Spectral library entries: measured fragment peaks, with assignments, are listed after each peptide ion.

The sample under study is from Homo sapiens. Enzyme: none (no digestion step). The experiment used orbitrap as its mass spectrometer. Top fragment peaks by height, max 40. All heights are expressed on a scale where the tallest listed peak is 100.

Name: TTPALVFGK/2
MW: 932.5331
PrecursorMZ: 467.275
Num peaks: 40
70.066 26 imm P
72.081 6 imm V
75.056 1
84.082 2 imm K-NH3
86.097 3 imm L/I
112.076 3
118.087 4
120.082 2 imm F
129.102 5 y1-H2O
130.087 21 y1-NH3
136.076 4
141.102 7 PA-CO internal
147.113 5 y1
157.098 10
159.077 2
169.098 11 PA internal
175.108 26 a2
186.088 3
200.103 1
203.103 17 b2
204.135 5 y2
216.685 1
233.129 5
261.123 4
271.141 2
281.150 2
282.181 10 y5^2+
351.203 16 y3
353.255 5
371.241 2
378.202 5
381.250 7 PALV internal
450.272 8 y4
500.327 2
528.318 4 PALVF internal
555.290 2
563.356 15 y5
634.393 19 y6
731.445 100 y7
871.503 12
Probability: 99%

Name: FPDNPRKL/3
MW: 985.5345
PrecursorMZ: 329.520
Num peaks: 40
70.066 43 imm P
74.061 2
84.082 3 imm K-NH3
86.097 15 imm L/I
98.985 20
120.081 100 imm F
129.103 4
132.103 2 y1
143.155 3
174.993 8
176.990 4
185.093 6 PD-CO internal
207.099 9
213.088 13 PD internal
240.124 2
314.200 4 y5^2+
327.132 3 PDN internal
411.237 2 y7-H2O^2+
411.730 3 y7-NH3^2+
496.302 2 NPRK internal
513.352 17 y4
555.183 6
610.370 2 y5-NH3
627.394 20 y5
629.341 2
662.223 3
668.269 7
670.209 3
708.390 5
724.224 4
725.395 4 y6-NH3
726.390 15
741.251 15
742.422 29 y6
775.313 3
783.297 3
836.325 2
839.475 52 y7
854.333 5
937.375 2
Probability: 99%